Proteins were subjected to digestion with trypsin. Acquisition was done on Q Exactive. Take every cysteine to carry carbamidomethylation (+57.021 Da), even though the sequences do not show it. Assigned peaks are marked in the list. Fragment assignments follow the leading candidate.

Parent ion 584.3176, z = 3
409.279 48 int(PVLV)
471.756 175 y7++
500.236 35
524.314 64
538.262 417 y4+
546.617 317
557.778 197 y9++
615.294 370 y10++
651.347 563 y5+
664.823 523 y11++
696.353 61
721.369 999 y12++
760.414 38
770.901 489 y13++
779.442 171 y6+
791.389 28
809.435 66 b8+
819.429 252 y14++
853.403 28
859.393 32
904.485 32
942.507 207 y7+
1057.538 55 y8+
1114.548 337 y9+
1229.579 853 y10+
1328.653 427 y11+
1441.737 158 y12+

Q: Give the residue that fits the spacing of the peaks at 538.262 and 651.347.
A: A gap of 113.085 fits leucine or isoleucine (L/I), residue mass 113.084.

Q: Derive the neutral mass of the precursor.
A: 1749.931 Da = 3 × (m/z − 1.00728).

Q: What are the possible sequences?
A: IPVLVDGDYKIFESR
Est. probability: 99%

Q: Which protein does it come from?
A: Glutathione S-transferase F10 (GSTF10, P42761), residues 53 to 67 (other genes whose proteins hold it: 1).

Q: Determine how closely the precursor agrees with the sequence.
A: The error is +0.5 ppm relative to the theoretical m/z of 584.3173.

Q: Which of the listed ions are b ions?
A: b8.

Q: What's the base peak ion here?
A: The peak at m/z 721.369 comes from y12++, that is, the last 12 residues (LVDGDYKIFESR), charge 2+.